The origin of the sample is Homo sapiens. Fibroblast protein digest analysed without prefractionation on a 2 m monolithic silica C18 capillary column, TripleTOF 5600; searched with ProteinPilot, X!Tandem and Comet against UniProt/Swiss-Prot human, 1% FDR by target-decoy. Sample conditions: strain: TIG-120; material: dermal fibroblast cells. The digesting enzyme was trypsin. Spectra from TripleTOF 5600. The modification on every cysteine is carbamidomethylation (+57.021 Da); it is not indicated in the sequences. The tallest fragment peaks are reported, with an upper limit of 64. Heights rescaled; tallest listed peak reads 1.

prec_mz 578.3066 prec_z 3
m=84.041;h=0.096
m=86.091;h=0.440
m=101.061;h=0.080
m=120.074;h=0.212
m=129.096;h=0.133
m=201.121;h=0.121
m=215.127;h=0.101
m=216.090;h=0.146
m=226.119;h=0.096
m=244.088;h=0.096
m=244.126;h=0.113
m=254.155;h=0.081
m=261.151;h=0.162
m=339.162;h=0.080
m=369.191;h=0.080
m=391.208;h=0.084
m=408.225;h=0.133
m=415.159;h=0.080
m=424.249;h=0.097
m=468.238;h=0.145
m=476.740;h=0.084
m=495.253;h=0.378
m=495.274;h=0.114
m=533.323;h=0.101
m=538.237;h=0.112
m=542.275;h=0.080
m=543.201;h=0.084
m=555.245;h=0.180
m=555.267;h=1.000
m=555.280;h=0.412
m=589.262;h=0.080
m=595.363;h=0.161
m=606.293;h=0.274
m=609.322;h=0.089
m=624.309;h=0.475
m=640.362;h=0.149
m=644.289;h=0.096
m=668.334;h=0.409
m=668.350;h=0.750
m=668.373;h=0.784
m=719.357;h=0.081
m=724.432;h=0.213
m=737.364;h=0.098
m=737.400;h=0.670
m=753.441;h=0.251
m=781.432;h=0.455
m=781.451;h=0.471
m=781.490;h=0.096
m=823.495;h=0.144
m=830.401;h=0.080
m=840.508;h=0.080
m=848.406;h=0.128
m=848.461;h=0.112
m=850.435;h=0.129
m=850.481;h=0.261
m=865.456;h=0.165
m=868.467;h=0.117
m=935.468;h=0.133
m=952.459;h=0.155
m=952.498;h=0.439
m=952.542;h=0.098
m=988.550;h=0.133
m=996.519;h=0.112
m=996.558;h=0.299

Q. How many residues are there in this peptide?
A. Residues: 14.

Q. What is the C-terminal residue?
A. Lysine, i.e. K.

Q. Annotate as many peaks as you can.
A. 244.126 y2-NH3, 261.151 y2, 369.191 y6²⁺, 408.225 y3, 476.740 y8²⁺, 495.253 y4, 538.237 b4-NH3, 555.267 b4, 606.293 y5-H2O, 624.309 y5, 668.350 b5, 753.441 a6, 781.432 b6, 848.406 y7-NH3, 865.456 y7, 868.467 b7, 952.459 y8, 996.519 b8

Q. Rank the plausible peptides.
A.
  RPWDLISQLESFNK [very strong]